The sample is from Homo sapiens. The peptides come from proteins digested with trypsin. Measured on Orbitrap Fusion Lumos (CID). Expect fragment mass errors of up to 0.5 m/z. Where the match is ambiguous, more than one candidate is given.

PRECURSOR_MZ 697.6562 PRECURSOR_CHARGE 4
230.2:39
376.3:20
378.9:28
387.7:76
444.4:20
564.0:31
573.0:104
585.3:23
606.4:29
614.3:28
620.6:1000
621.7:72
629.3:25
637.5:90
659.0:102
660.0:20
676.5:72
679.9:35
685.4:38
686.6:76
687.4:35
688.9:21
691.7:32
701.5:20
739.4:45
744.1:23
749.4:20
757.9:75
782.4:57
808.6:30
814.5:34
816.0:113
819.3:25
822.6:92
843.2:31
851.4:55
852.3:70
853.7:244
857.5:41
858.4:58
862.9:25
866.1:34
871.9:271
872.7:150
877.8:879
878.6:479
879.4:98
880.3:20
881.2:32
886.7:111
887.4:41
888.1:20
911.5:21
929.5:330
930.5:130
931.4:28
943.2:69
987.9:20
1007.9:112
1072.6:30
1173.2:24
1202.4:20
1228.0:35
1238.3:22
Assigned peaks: y7++ 573.0, y8++ 637.5, y11+++ 620.6, y12+++ 659.0, y16+++ 816.0, b2+ 444.4, b4+ 701.5, b5+ 814.5, b6+ 929.5, b9++ 757.9, b10++ 822.6, b11++ 886.7, b12++ 943.2, b13++ 1007.9, b6-H2O+ 911.5, b11-H2O++ 877.8, b6+ isotope 930.5
Rank 1: [+229.1629]-LTEQLDVK[+229.1629]EEQIEELK[+229.1629]R
P(correct): 99%
Precursor error: -1.5 ppm | Matched intensity: 55% | Protein: Thyroid receptor-interacting protein 11 (TRIP11, Q15643) | Residues: 1736-1752 | Residues whose order the peaks leave open: E3-Q4, V7-E9, E14-R17